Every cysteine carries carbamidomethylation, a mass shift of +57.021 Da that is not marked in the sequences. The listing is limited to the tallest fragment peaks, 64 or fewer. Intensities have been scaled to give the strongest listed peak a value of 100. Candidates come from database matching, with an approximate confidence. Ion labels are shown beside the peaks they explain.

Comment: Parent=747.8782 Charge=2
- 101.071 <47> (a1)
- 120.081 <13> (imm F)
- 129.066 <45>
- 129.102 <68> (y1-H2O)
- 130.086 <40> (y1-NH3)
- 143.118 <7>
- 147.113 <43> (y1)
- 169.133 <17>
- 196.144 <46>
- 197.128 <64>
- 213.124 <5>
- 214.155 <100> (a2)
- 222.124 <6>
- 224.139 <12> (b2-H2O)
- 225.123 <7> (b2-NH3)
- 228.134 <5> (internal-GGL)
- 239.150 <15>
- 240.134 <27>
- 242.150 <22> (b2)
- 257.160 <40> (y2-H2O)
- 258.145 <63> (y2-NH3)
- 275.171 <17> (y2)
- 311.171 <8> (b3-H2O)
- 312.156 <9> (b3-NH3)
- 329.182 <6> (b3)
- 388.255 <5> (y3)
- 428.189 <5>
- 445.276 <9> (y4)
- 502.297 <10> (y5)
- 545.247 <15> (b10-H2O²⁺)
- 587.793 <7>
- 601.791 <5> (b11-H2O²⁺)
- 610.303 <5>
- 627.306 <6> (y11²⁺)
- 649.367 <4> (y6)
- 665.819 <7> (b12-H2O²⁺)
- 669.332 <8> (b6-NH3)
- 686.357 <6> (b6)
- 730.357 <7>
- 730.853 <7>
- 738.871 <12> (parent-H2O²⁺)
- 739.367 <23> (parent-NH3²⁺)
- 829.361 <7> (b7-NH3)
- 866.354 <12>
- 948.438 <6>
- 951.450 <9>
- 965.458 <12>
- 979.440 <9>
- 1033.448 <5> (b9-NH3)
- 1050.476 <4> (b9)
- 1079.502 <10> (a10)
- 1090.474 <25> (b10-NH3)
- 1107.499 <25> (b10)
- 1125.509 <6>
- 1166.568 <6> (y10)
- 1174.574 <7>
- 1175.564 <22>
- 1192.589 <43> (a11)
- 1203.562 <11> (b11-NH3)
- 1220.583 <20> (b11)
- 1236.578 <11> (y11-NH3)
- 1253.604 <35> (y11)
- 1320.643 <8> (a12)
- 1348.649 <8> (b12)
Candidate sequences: {"QISSNRCFGGLQK": "99%"}
Elemental formula: C62H103N21O20S
Cleavages seen: 9 of 12
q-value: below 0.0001
Taxon: Mus musculus
Observed mass: 1493.742 Da

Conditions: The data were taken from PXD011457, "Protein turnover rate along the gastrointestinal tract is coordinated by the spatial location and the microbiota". Material from Mus musculus was analysed. Experimental condition: fraction: SAX fraction pH 11. The proteins had been digested by trypsin. Method used for fragmentation: HCD.